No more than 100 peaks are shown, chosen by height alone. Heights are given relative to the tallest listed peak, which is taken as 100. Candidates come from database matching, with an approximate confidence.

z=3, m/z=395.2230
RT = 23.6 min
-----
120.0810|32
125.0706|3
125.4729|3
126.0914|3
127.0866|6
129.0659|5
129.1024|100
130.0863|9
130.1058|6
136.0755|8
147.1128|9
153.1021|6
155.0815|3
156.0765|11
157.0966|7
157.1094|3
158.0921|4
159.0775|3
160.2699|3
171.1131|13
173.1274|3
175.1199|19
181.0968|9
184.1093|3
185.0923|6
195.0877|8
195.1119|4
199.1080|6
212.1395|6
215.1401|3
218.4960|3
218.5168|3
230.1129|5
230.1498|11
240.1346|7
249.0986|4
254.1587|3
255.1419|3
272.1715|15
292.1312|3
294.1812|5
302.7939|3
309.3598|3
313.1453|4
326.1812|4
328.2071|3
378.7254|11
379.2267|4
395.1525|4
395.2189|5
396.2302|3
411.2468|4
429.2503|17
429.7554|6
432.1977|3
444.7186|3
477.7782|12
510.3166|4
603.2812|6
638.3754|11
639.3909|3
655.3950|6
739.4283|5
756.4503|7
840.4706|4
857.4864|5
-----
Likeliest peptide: GATPTTGAVRPR (very strong, 99%)
Mods: none; Molecular formula: C49H86N18O16; Error: +0.2 ppm; Stretches of unproven order: G1-A2, G7-R10
Assignments: y1 (175.1199), y2 (272.1715), y6 (655.3950), y6++ (328.2071), y7 (756.4503), y7++ (378.7254), y8 (857.4864), y8++ (429.2503), y9++ (477.7782), b2 (129.0659), b3 (230.1129), y1-H2O (157.1094), y1-NH3 (158.0921), y2-H2O (254.1587), y2-NH3 (255.1419), y3-NH3 (411.2468), y4-NH3 (510.3166), y6-NH3 (638.3754), y7-NH3 (739.4283), y8-NH3 (840.4706), y7++ isotope (379.2267), y8++ isotope (429.7554)

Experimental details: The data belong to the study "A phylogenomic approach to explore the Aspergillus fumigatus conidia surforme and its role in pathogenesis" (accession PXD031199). Conditions of this sample: material: conidial surface peptides (trypsin shaving); medium: potato dextrose agar. Proteins were cut into peptides with trypsin. The experiment used Q Exactive HF as its mass spectrometer.